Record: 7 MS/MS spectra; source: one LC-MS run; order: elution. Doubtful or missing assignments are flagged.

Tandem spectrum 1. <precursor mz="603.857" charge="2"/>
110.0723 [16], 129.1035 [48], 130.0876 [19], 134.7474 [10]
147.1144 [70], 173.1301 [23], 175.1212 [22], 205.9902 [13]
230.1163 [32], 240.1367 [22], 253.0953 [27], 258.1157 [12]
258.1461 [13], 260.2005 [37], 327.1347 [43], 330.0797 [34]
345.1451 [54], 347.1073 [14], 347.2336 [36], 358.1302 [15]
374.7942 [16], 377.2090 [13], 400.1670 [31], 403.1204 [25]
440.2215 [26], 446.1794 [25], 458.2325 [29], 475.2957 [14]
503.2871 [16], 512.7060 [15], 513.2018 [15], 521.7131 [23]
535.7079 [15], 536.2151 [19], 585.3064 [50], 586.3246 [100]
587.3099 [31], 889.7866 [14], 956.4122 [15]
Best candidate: no peptide assigned

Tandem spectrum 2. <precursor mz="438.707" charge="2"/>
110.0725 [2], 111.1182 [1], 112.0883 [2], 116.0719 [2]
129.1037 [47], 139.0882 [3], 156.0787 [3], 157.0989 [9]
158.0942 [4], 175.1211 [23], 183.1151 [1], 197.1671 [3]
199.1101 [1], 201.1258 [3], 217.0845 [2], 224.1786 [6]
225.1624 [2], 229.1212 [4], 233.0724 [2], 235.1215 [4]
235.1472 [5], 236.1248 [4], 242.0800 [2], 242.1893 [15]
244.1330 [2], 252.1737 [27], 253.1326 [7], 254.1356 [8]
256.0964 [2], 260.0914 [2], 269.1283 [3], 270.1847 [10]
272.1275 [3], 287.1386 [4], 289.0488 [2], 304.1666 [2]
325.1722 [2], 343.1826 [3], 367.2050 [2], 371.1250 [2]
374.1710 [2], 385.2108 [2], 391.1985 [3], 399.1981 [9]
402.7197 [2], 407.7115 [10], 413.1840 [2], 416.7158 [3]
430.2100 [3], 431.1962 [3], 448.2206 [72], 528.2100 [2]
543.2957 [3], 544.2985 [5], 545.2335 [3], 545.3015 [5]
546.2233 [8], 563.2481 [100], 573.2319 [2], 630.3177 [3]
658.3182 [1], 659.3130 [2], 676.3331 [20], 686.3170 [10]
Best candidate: (+42.01)-ASIDEGSR (prob. 55%)
Assigned peaks:
mz,ion
112.0883,immonium R-17
158.0942,y1-17
175.1211,y1
430.2100,y4-18
431.1962,y4-17
448.2206,y4
545.2335,y5-18
546.2233,y5-17
563.2481,y5
658.3182,y6-18
676.3331,y6

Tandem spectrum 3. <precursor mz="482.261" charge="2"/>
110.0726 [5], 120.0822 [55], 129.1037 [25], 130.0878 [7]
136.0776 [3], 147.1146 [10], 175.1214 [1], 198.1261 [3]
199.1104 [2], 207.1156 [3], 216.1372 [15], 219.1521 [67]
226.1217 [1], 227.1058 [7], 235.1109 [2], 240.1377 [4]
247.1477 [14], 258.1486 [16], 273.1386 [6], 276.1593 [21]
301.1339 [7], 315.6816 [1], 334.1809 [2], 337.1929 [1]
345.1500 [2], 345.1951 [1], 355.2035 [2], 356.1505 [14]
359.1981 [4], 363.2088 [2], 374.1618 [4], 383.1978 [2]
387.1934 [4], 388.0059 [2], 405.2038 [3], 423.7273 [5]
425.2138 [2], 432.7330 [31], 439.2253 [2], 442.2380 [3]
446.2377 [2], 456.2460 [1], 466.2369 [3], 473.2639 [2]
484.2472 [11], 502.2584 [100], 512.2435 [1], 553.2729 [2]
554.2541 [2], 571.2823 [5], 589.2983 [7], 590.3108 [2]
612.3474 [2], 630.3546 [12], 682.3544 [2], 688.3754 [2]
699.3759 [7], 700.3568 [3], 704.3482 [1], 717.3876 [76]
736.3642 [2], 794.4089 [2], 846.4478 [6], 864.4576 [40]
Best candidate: unknown

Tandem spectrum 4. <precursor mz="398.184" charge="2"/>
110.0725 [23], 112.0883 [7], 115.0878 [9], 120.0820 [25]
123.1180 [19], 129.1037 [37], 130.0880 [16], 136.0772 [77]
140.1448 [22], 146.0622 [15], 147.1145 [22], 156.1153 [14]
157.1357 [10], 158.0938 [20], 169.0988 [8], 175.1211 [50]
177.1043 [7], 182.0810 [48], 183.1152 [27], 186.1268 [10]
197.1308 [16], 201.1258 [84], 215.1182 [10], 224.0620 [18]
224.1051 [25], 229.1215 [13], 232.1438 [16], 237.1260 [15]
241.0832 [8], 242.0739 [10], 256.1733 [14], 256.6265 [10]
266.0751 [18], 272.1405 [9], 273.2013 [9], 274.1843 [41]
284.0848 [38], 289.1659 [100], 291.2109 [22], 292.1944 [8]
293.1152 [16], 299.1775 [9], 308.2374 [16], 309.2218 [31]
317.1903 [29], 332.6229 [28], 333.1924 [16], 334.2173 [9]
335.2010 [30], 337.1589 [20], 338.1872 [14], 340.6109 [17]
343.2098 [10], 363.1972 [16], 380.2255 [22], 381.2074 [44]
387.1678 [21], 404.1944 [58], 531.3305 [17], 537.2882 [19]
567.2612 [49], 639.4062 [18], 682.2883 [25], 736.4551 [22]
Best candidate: IDYDGGR (prob. 98%)
Chemical formula: C33H50N10O13 | Intensity explained: 36% | Source protein: Uncharacterized protein (Dmel\CG31897, Q8IPF4) | Organism: Drosophila melanogaster
Assigned peaks:
mz,ion
112.0883,immonium R-17
136.0772,immonium Y
158.0938,y1-17
175.1211,y1
201.1258,a2
215.1182,y2-17
229.1215,b2
232.1438,y2
272.1405,y3-17
289.1659,y3
387.1678,y4-17
404.1944,y4
567.2612,y5
682.2883,y6

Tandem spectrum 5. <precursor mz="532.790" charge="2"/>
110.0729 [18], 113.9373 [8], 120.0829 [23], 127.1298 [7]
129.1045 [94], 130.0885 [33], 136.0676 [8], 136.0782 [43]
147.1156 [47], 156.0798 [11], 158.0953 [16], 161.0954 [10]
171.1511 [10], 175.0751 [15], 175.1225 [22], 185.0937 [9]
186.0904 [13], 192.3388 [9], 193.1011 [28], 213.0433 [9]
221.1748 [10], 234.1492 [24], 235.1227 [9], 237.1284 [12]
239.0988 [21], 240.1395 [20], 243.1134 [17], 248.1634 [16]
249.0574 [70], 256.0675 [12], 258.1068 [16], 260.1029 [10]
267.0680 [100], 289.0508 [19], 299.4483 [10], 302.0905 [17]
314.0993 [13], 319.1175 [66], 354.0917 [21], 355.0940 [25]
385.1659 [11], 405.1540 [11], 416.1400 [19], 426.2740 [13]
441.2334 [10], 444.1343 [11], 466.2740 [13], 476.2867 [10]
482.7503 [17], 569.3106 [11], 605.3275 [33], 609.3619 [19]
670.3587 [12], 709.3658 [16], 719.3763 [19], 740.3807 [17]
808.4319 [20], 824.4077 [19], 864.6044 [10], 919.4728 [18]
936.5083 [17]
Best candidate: KQNLDAFTK (prob. 90%)
Chemical formula: C47H77N13O15 | Intensity explained: 25% | Source protein: Dihydrolipoyllysine-residue succinyltransferase component of 2-oxoglutarate dehydrogenase complex, mitochondrial (Dlst, Q9VGQ1) | Organism: Drosophila melanogaster
Assigned peaks:
mz,ion
120.0829,immonium F
129.1045,y1-18
130.0885,y1-17
147.1156,y1
240.1395,b2-17
248.1634,y2
466.2740,y4
670.3587,b6
808.4319,y7
919.4728,y8-17
936.5083,y8

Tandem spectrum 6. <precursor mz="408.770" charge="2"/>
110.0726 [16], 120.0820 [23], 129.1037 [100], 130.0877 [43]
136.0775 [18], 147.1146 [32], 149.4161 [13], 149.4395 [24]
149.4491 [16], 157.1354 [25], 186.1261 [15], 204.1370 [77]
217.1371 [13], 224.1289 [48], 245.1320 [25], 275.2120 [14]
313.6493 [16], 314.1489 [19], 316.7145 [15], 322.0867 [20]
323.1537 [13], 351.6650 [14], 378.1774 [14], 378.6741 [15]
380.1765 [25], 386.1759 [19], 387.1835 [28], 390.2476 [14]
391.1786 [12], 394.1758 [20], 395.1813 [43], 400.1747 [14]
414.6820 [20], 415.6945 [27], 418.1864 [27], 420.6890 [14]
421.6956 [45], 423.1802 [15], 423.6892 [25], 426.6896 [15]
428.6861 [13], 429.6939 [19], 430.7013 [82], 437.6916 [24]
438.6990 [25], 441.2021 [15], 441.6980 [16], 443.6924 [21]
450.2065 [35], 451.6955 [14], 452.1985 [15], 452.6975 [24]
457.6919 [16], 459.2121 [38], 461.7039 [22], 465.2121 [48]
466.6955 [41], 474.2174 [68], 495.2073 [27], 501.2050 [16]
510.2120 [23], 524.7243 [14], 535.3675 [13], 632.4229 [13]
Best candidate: LAPFIKK (prob. 60%)
Assigned peaks:
mz,ion
120.0820,immonium F
129.1037,y1-18
130.0877,y1-17
147.1146,y1
157.1354,a2
275.2120,y2
316.7145,y5^2
535.3675,y4
632.4229,y5

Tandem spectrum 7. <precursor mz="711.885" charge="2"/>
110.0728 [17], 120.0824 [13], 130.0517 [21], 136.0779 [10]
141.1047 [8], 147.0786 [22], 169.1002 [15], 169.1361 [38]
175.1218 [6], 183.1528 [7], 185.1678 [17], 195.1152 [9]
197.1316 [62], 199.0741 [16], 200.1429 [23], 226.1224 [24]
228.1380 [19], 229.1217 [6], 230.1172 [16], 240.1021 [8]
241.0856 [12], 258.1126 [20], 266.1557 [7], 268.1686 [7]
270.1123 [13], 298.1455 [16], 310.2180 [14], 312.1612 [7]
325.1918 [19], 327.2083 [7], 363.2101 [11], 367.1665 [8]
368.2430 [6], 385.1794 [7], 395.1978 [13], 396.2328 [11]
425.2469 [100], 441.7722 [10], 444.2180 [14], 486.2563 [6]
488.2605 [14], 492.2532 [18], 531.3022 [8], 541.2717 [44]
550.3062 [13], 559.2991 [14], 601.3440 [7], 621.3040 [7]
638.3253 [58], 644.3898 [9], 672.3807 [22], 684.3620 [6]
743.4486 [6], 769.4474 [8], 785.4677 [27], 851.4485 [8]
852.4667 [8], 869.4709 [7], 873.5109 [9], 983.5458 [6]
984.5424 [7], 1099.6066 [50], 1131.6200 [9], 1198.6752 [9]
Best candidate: none found

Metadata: The sample originates from Drosophila melanogaster. Sample conditions: strain: Schneider 2 (S2) cells; material: cultured cells; medium: Sf-900II serum-free medium. The digestion used trypsin.